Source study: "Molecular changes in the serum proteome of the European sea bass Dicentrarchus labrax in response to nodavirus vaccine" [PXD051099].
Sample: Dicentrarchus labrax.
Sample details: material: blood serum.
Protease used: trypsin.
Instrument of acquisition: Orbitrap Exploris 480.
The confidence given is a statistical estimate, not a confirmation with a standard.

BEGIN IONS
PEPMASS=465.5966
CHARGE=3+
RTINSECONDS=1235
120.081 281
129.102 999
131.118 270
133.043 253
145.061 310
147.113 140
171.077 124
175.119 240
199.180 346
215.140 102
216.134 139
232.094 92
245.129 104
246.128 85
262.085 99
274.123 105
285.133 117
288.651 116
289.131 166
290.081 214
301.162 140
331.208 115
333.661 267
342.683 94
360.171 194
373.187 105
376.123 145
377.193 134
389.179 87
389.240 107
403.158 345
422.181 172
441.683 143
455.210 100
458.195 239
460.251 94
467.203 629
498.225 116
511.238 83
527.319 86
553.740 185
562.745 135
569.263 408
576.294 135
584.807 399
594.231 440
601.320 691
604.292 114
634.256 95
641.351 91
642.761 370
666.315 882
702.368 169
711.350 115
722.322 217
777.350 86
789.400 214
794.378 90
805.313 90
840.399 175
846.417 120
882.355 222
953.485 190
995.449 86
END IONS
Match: IISKLENHEGVR, 90%
Modified residues: none
Formula: C60H103N19O19
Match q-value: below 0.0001
Neutral mass: 1393.768 Da
Annotated peaks: 175.12 is y1 | 331.21 is y3 | 460.25 is y4 | 711.35 is y6 | 840.40 is y7 | 953.49 is y8 | 584.81 is y10(2+) | 641.35 is y11(2+) | 576.29 is y10-NH3(2+) | 199.18 is a2
Looks chimeric with: LC(cam)ELC(cam)KGDC(cam)SR [z=3] - 274.12 is b2 | 422.18 is y3 | 594.23 is y5 | 722.32 is y6 | 882.36 is y7